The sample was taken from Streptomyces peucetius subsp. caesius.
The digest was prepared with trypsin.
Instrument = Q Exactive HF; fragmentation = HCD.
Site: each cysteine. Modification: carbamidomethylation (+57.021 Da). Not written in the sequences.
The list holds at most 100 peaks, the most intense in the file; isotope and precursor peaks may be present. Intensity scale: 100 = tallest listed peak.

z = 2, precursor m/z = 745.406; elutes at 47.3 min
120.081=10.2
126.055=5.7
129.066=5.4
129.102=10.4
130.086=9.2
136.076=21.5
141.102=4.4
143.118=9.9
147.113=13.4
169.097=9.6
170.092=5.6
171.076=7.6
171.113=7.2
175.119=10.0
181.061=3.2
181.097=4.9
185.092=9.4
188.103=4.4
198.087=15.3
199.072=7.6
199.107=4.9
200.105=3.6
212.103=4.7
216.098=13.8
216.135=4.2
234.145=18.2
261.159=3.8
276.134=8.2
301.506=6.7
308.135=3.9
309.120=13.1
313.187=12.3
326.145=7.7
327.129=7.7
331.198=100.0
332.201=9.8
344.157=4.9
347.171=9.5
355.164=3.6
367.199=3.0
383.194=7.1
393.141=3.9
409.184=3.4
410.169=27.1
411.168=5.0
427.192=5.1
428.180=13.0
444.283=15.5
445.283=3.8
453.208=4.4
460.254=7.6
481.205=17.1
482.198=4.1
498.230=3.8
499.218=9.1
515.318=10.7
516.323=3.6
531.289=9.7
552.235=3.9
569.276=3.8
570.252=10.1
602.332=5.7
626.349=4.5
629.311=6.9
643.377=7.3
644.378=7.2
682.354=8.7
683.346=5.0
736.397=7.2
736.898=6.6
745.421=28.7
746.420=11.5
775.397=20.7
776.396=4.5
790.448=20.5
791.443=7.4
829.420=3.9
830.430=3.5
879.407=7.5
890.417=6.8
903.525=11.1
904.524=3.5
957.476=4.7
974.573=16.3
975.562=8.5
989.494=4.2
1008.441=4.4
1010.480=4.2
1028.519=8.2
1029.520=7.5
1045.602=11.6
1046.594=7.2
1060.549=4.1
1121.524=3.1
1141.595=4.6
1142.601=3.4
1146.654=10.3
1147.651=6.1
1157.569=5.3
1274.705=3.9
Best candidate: QSQTAALFQALPSK
Confidence in the match: near certain, 99%
Chemical formula: C66H108N18O21
Theoretical neutral mass: 1488.7936 Da
Explained intensity: 58%
Bond coverage: 12 of 13
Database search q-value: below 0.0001
Organism: Streptomyces peucetius
Residues the ladder does not order: Q1-S2
Peak annotations: 120.081 is imm(F) | 129.102 is y1-H2O | 130.086 is y1-NH3 | 147.113 is y1 | 185.092 is int. PS | 188.103 is a2 | 198.087 is b2-H2O | 199.072 is b2-NH3 | 200.105 is int. QA | 216.098 is b2 | 216.135 is y2-H2O | 234.145 is y2 | 261.159 is int. LF | 276.134 is int. FQ | 313.187 is y3-H2O | 326.145 is b3-H2O | 327.129 is b3-NH3 | 331.198 is y3 | 332.201 is y3 iso1 | 344.157 is b3 | 347.171 is int. FQA | 427.192 is b4-H2O | 428.180 is b4-NH3 | 444.283 is y4 | 445.283 is y4 iso1 | 460.254 is int. ALFQ | 498.230 is b5-H2O | 499.218 is b5-NH3 | 515.318 is y5 | 516.323 is y5 iso1 | 569.276 is b6-H2O | 570.252 is b6-NH3 | 626.349 is y6-NH3 | 643.377 is y6 | 682.354 is b7-H2O | 736.397 is precursor-H2O(2+) | 736.898 is precursor-H2O(2+) iso1 | 790.448 is y7 | 829.420 is b8-H2O | 830.430 is b8-H2O iso1 | 903.525 is y8 | 904.524 is y8 iso1 | 957.476 is b9-H2O | 974.573 is y9 | 1028.519 is b10-H2O | 1029.520 is b10-H2O iso1 | 1045.602 is y10 | 1141.595 is b11-H2O | 1142.601 is b11-H2O iso1 | 1146.654 is y11 | 1147.651 is y11 iso1 | 1274.705 is y12